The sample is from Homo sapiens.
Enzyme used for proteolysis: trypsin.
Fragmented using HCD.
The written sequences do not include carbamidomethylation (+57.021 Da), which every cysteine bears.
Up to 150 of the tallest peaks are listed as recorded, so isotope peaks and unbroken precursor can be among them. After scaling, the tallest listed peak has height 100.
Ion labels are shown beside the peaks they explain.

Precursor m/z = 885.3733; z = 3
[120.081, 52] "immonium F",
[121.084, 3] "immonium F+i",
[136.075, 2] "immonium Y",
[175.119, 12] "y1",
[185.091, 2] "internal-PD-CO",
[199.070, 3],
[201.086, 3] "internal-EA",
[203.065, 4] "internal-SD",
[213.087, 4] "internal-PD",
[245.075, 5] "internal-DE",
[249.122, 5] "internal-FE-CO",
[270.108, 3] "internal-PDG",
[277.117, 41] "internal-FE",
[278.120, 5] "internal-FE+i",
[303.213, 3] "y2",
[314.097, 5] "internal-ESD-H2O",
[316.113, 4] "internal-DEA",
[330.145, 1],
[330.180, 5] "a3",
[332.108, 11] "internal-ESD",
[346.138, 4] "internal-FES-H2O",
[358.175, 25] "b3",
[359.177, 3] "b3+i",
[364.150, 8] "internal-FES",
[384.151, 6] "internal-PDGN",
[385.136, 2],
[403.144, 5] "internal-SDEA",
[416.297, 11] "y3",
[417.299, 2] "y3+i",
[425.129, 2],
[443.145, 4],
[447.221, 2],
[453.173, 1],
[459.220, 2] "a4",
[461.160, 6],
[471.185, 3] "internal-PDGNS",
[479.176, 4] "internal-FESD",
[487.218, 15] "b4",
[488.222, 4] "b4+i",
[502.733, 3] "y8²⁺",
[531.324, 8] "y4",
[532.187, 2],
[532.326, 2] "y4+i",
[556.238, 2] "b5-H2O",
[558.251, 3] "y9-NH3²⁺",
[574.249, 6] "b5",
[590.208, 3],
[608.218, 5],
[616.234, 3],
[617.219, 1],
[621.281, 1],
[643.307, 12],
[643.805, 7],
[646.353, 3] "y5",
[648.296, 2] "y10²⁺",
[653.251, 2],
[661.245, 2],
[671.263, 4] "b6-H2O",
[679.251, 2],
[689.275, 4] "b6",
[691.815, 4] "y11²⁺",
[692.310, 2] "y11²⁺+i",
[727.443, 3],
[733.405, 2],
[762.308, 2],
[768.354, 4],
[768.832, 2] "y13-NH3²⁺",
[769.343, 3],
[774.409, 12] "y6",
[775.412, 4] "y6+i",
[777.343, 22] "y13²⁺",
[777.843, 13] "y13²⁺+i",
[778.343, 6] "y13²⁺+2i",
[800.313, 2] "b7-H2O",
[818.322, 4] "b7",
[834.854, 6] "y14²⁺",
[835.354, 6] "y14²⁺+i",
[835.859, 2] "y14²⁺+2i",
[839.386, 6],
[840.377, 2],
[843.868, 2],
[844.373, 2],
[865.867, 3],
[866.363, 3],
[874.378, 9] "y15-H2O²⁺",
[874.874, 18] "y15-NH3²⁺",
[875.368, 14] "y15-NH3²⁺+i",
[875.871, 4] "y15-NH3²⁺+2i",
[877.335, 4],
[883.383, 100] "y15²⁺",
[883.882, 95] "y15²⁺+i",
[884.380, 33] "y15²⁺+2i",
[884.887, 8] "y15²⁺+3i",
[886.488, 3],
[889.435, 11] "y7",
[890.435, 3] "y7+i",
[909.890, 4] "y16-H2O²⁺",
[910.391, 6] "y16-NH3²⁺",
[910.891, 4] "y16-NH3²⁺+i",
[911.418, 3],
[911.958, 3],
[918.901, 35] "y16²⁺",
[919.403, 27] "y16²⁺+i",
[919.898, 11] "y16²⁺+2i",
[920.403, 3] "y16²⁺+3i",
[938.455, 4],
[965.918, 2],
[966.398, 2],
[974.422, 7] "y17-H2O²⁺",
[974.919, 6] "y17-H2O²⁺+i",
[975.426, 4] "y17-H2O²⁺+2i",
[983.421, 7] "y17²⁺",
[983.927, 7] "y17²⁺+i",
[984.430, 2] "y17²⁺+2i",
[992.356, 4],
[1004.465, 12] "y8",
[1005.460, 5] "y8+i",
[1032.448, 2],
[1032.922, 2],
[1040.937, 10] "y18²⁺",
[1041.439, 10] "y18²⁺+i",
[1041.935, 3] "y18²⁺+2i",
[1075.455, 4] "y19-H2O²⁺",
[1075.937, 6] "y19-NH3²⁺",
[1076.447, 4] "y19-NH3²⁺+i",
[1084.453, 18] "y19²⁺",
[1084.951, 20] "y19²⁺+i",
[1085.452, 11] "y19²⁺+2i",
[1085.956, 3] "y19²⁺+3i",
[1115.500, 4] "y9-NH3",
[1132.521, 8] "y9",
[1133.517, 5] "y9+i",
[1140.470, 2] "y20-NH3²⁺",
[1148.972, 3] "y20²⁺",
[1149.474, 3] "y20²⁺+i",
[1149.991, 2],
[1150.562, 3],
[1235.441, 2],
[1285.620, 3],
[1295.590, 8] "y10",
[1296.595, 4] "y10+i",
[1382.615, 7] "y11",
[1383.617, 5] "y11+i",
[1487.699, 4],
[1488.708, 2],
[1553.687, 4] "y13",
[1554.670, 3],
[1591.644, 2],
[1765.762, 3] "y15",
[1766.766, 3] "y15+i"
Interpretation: [Gln->pyro-Glu]-QVFESDEAPDGNSYQDDQDDLKR
Conf.: firm
Monoisotopic mass: 2653.1052 Da | Matched intensity: 87% | Bond coverage: 19 of 22 | From protein: Dedicator of cytokinesis protein 7 (DOCK7, Q96N67) | Measured neutral mass: 2653.098 Da